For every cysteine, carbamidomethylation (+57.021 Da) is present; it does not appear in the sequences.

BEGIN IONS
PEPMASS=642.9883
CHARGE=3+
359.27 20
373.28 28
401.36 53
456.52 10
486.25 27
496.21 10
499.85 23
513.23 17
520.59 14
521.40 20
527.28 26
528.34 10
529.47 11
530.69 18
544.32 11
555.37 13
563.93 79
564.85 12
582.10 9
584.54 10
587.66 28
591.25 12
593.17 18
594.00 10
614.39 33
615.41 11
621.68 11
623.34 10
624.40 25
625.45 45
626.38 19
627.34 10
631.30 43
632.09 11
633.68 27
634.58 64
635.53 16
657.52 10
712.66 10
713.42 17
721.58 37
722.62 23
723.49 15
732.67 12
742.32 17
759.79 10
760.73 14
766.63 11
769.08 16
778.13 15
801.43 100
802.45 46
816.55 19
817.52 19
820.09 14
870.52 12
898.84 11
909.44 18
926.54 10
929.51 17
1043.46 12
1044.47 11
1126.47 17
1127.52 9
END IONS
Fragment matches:
y3 or b3	373.28
y7²⁺	401.36
b4	486.25
b8²⁺	499.85
y9²⁺	529.47
b9²⁺	563.93
b5	614.39
b5+i	615.41
y11²⁺	657.52
y12²⁺	721.58
b13-H2O²⁺ or y13-H2O²⁺	769.08
y13²⁺ or b13²⁺	778.13
y7	801.43
y7+i	802.45
b7	870.52
y8	929.51
Sequence: MQIIQQQQQPETTPEK [99%]
Theoretical neutral mass: 1925.9517 Da
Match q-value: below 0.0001
Order not shown by the fragments: M1-I4, P10-K16

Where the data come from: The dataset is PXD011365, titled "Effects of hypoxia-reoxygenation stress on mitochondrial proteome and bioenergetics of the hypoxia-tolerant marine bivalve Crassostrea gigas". Species of origin: Magallana gigas. Sample conditions: material: gill mitochondria; extract: phosphoprotein-enriched mitochondrial proteins. Proteolysis: trypsin. Fragment m/z values are accurate only to about 0.5.